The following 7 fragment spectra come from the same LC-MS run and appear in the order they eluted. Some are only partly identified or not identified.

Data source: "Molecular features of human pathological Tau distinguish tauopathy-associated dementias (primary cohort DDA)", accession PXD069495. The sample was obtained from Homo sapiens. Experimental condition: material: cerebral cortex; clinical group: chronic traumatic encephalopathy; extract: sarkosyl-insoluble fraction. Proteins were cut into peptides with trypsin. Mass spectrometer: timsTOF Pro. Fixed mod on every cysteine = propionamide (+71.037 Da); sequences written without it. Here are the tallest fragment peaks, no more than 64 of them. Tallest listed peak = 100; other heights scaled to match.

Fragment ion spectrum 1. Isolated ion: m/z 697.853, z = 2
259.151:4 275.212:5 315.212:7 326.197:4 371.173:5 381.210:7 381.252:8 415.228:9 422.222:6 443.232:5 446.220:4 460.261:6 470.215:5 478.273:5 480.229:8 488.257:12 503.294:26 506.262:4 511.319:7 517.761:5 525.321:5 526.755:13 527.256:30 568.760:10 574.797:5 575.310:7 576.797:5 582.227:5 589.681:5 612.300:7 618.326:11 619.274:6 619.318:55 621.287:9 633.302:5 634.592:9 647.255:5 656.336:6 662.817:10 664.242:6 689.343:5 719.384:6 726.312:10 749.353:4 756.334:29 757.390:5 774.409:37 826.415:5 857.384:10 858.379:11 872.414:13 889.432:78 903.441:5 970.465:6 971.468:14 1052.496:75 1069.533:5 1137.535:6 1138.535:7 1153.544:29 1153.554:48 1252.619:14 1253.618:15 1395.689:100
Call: unknown
Neutral mass: 1393.691 Da

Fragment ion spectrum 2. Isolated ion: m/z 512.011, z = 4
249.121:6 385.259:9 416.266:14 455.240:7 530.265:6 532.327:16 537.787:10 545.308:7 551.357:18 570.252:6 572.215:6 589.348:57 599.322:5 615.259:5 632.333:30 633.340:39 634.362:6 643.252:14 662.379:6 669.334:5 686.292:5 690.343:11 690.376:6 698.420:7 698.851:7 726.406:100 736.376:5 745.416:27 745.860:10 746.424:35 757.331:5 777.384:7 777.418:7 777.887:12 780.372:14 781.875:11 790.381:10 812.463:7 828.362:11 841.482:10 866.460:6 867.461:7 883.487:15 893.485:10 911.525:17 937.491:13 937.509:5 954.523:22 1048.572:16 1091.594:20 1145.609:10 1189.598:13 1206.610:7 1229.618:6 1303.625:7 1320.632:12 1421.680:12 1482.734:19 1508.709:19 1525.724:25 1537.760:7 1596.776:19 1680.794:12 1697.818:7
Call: unidentified
Neutral mass: 2044.015 Da

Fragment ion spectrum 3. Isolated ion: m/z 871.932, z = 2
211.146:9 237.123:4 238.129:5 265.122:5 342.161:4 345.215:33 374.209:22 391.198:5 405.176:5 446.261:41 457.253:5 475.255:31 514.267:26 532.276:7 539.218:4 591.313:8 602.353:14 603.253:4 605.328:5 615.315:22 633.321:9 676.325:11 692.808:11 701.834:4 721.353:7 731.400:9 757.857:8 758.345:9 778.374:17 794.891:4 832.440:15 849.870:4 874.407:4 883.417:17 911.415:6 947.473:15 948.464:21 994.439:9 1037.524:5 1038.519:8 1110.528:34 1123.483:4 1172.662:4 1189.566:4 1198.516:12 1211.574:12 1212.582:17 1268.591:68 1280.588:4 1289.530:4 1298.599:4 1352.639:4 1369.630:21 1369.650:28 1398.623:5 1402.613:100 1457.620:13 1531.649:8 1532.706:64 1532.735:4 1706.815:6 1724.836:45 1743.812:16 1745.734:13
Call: no peptide assigned
Neutral mass: 1741.849 Da

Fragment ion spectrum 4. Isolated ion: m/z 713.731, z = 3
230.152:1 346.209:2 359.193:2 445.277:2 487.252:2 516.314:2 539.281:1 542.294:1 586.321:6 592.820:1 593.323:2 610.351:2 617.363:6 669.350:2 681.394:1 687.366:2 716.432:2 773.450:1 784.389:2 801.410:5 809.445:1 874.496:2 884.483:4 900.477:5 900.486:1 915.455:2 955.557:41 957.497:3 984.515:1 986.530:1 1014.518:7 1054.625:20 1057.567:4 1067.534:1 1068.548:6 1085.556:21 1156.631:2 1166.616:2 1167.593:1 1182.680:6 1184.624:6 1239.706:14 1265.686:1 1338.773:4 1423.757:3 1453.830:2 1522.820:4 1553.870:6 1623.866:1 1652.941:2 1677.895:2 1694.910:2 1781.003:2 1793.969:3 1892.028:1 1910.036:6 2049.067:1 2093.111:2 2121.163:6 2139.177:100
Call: unknown
Neutral mass: 2138.171 Da

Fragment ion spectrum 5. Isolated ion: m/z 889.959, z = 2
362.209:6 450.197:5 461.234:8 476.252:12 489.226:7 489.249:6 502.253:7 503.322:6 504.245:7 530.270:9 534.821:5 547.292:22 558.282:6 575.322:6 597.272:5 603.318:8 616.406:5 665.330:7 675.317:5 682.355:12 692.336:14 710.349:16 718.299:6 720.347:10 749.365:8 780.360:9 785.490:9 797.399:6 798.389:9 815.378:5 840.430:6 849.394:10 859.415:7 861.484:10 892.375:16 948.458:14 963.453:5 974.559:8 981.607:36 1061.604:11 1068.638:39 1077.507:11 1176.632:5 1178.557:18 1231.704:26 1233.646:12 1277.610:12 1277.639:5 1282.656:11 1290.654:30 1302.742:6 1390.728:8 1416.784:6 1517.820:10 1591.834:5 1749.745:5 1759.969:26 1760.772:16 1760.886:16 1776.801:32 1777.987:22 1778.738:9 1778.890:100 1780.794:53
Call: not identified
Neutral mass: 1777.903 Da
A peptide near this m/z would explain some peaks: FLTNAYSPVQQGVIIK [z=2] - b3 362.209, b4 476.252, b6 710.349, y7 785.490, y9 981.607, y10 1068.638, y11 1231.704, y12 1302.742, y13 1416.784

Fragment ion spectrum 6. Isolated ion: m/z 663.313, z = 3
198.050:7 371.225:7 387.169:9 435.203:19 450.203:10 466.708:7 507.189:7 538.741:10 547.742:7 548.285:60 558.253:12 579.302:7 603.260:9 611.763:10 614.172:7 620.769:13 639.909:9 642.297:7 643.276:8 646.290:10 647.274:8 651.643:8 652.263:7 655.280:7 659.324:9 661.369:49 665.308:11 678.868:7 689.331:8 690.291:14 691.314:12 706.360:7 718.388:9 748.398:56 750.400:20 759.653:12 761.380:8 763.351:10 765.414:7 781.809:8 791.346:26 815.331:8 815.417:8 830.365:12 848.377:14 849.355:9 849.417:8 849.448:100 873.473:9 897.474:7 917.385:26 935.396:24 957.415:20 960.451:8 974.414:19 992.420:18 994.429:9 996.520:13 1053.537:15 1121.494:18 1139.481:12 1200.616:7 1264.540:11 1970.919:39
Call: CLECEKSGFCNSTLIK, 0.35; CLECEKSFGCNSTLIK, 0.30
Neutral mass: 1986.917 Da
Ions assigned for the first candidate: [(830.365, "b6-H2O"), (849.448, "y7"), (917.385, "b7-H2O"), (935.396, "b7"), (974.414, "b8-H2O"), (992.420, "b8"), (996.520, "y8"), (1053.537, "y9"), (1139.481, "b9")]

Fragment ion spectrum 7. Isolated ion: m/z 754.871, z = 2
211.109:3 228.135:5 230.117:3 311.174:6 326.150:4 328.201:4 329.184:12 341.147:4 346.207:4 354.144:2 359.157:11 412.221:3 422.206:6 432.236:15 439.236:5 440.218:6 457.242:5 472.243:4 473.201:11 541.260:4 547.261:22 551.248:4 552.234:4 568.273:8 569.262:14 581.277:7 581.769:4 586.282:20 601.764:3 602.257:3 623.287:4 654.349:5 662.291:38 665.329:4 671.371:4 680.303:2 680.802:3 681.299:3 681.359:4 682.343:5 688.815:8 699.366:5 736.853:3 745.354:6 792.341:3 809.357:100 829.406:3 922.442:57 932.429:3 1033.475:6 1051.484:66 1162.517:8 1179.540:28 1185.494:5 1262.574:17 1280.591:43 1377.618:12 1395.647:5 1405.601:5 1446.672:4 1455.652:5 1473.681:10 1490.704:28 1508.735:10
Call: no reliable match
Neutral mass: 1507.727 Da